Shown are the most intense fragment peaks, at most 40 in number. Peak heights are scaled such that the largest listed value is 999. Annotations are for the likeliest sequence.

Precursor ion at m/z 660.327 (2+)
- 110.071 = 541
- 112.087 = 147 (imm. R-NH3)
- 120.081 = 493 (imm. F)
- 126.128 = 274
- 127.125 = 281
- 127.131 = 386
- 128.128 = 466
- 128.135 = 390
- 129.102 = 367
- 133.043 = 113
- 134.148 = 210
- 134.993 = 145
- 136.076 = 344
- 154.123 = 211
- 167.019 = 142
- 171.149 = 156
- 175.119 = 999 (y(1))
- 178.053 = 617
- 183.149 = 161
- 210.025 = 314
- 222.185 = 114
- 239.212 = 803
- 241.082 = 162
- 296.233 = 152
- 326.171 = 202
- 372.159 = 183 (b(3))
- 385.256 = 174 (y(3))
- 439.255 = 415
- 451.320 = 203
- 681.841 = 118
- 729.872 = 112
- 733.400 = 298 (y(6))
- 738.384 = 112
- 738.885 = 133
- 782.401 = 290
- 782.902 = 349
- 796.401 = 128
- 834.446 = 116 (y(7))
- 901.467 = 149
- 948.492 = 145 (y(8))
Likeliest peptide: (pyro)-QIM(ox)NTSFNPLR
Assignment confidence: 0.99
Calculated monoisotopic mass: 1318.6340 Da | Protein match: Lipase maturation factor 1 (Lmf1, Q3U3R4) | Protein positions: 393-403 | Observed mass: 1318.639 Da | Order taken from the database: Q1-M3, S6-N8, P9-L10

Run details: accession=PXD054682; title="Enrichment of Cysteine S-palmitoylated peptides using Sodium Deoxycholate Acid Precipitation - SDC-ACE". The study covers Acyrthosiphon pisum and Mus musculus. The study introduces SDC-ACE, an enrichment method for S-palmitoylated peptides based on their co-precipitation with sodium deoxycholate under acidic conditions. It is applied to mouse brain, to six mouse tissues compared by TMTpro labelling, and to brains of diabetic db/db mice versus wild type. Digestion protease: trypsin. Precursor fragmentation: HCD.